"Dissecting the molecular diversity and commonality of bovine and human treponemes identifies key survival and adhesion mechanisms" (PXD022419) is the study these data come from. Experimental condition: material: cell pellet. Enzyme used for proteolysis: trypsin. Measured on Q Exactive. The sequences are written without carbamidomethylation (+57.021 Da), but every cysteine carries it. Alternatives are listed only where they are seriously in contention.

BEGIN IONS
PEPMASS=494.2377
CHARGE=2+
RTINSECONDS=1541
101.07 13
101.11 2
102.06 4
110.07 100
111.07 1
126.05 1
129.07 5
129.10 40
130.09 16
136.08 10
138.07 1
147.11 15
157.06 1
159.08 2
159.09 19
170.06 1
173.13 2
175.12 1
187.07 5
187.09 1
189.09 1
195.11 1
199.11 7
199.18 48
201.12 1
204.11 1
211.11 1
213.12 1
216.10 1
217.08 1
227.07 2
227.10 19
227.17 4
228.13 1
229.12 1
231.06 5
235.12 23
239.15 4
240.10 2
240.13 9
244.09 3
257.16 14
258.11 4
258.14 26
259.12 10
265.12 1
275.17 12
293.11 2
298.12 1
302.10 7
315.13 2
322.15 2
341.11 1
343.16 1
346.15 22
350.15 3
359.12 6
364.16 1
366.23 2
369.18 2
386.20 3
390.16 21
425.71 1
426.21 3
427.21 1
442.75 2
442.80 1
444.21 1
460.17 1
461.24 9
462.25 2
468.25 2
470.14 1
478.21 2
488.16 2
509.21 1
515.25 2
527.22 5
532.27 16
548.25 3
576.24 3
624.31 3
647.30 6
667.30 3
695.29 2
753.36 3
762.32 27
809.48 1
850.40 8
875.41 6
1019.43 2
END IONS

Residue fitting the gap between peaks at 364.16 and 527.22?
Delta = 163.06; match: tyrosine (Y) (residue mass 163.06).

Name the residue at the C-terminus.
K, lysine.

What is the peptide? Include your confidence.
HPEYWQK
Probability: 99%
Next best: none close

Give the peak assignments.
101.07 is Q immonium, 101.11 is K immonium, 102.06 is E immonium, 110.07 is H immonium, 129.10 is y1-H2O, 130.09 is y1-NH3, 136.08 is Y immonium, 147.11 is y1, 159.09 is W immonium, 199.11 is internal PE-CO, 227.10 is internal PE, 235.12 is b2, 257.16 is y2-H2O, 258.14 is y2-NH3, 265.12 is internal EY-CO, 275.17 is y2, 293.11 is internal EY, 322.15 is internal YW-CO, 346.15 is b3-H2O, 350.15 is internal YW, 364.16 is b3, 390.16 is internal PEY, 425.71 is y6 2+, 478.21 is internal YWQ, 509.21 is b4-H2O, 527.22 is b4, 624.31 is y4, 695.29 is b5-H2O, 753.36 is y5, 850.40 is y6

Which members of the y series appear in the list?
y1, y2, y4, y5 and y6.